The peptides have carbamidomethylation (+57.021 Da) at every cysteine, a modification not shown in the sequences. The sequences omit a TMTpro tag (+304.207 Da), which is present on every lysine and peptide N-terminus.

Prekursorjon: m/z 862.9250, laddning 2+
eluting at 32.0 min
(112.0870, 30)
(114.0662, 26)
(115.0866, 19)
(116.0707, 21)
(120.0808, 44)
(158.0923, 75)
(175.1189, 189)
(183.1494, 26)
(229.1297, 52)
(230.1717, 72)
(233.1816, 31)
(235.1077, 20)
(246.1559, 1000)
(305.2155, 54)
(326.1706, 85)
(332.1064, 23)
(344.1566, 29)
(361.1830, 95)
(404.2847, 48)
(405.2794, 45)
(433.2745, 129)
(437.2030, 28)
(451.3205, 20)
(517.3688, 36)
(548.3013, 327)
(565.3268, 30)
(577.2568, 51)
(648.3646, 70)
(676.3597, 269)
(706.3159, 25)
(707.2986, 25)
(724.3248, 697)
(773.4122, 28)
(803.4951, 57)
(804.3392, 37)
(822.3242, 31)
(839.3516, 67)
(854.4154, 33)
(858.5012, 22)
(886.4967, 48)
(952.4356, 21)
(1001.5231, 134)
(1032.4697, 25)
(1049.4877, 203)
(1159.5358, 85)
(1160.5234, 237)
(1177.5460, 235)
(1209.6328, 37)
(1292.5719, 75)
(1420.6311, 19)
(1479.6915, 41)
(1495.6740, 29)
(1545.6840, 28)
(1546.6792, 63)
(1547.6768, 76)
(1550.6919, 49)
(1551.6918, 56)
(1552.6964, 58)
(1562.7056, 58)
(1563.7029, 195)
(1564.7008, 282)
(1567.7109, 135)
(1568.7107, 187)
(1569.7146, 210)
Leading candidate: QDQPIDFSEDAR, probability 0.99
PTMs: only the fixed ones
Calculated monoisotopic mass: 1723.8338 Da
Precursor error: +1.0 ppm
Share of listed intensity explained: 70%
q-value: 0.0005
Protein match: Large ribosomal subunit protein mL38 (MRPL38, Q96DV4)
Neutral mass: 1723.835 Da
Order not shown by the fragments: S8-E9
Annotation:
- 112.0870: immonium R-NH3
- 120.0808: immonium F
- 158.0923: y1-NH3
- 175.1189: y1
- 229.1297: y2-NH3
- 235.1077: FS internal
- 246.1559: y2
- 305.2155: cleaved tag
- 326.1706: PID internal
- 332.1064: SED internal
- 344.1566: y3-NH3
- 361.1830: y3
- 405.2794: a1
- 433.2745: b1
- 548.3013: b2
- 577.2568: y5
- 648.3646: a3
- 676.3597: b3
- 706.3159: y6-H2O
- 707.2986: y6-NH3
- 724.3248: y6
- 773.4122: b4
- 822.3242: y7-NH3
- 839.3516: y7
- 854.4154: precursor-NH3++
- 858.5012: a5
- 886.4967: b5
- 952.4356: y8
- 1001.5231: b6
- 1032.4697: y9-NH3
- 1049.4877: y9
- 1159.5358: y10-H2O
- 1160.5234: y10-NH3
- 1177.5460: y10
- 1292.5719: y11
- 1479.6915: b10

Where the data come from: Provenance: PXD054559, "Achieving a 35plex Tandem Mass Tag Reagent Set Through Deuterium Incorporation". Species: Homo sapiens. Sample details: material: cells. Proteins were proteolysed with trypsin. Fragmentation: HCD.